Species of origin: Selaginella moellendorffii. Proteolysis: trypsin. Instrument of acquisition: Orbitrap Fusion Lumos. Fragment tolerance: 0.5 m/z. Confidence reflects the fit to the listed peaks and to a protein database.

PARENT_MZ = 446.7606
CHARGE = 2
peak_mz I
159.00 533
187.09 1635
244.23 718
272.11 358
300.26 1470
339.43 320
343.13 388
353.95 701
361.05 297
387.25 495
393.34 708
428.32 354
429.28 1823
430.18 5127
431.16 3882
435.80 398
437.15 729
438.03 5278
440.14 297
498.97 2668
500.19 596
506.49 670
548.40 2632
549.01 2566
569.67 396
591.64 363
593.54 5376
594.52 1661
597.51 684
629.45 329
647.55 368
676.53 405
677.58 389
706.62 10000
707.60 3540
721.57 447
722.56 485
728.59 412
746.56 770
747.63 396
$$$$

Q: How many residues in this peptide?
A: The peptide is 8 residues long.

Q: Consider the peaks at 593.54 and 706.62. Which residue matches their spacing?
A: The separation is 113.08, consistent with leucine or isoleucine (L/I) at residue mass 113.08.

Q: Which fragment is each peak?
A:
y3+ +FVK	393.34
y4+ +I	506.49
y5+ +S	593.54
y6+ +L	706.62
y6++	353.95
b2+ +GE	187.09
b3+ +L	300.26
b4+ +S	387.25
b6+ +IF	647.55
b7+ +V	746.56
b6-H2O+	629.45
b7-H2O+	728.59
a3+	272.11
prec-H2O++	438.03
y5+ iso1	594.52
y6+ iso1	707.60
b7+ iso1	747.63

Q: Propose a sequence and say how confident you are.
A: GELSIFVK, 0.99

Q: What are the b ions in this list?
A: b2, b3, b4, b6 and b7.